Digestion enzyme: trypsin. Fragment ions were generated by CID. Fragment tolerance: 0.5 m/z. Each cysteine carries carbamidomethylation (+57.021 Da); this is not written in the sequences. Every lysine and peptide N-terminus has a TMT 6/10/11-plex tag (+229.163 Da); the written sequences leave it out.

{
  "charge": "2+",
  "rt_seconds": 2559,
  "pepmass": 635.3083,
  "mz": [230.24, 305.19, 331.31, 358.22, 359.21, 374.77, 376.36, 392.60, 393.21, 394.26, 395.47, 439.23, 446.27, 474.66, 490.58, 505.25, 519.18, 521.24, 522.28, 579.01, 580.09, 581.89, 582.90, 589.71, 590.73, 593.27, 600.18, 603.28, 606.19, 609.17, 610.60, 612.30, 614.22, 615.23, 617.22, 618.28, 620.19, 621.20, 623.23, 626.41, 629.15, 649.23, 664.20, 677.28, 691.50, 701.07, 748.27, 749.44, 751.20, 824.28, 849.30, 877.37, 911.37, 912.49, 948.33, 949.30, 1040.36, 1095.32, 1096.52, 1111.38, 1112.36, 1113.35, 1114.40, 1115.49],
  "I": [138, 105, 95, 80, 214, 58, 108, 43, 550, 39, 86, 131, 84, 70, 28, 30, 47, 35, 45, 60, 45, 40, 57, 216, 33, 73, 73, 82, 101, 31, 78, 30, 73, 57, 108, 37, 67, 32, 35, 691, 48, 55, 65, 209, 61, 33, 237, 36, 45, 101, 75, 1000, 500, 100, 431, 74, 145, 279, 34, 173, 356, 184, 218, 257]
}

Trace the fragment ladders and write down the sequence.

Precursor m/z 635.3083 at 2+ works out to 1268.602 Da neutral mass.

In the y series, reading runs from the C-terminus and begins at water plus a proton (19.018):
y(n) 393.21: +374.19 = unidentified residues
y(n) 522.28: +129.07 = E
y(n) 593.27: +70.99 = A
y(n) 664.20: +70.93 = A
y(n) 824.28: +160.08 = C(+57.02)
y(n) 911.37: +87.09 = S
Difference between MH+ and the last y ion: 358.24 = E with the terminal +229.16

Starting from a proton (1.007), the b series reads from the N-terminus:
b1 359.21: +358.20 = E with the terminal +229.16
b2 446.27: +87.06 = S
b3 606.19: +159.92 = C(+57.02)
b4 677.28: +71.09 = A
b5 748.27: +70.99 = A
b6 877.37: +129.10 = E
b7 948.33: +70.96 = A
b8 1095.32: +146.99 = F
Interval from the last b ion to the full peptide (MH+ less H2O): 156.28 = R

The peptide ESCAAEAFR is the match, with a theoretical mass of 1268.602 Da.

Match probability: 99%
Matched peaks: 877.37 -> b_6+, 626.41 -> parent-H2O++, 393.21 -> y_3+, 911.37 -> y_8+, 948.33 -> b_7+, 1095.32 -> b_8+, 748.27 -> b_5+, 359.21 -> b_1+, 677.28 -> b_4+, 305.19 -> y_2-NH3+, 824.28 -> y_7+, 606.19 -> b_3+, 912.49 -> y_8+ iso1, 446.27 -> b_2+, 849.30 -> a_6+, 949.30 -> b_7+ iso1, 593.27 -> y_5+, 664.20 -> y_6+, 649.23 -> a_4+, 522.28 -> y_4+, 394.26 -> y_3+ iso1, 749.44 -> b_5+ iso1, 505.25 -> y_4-NH3+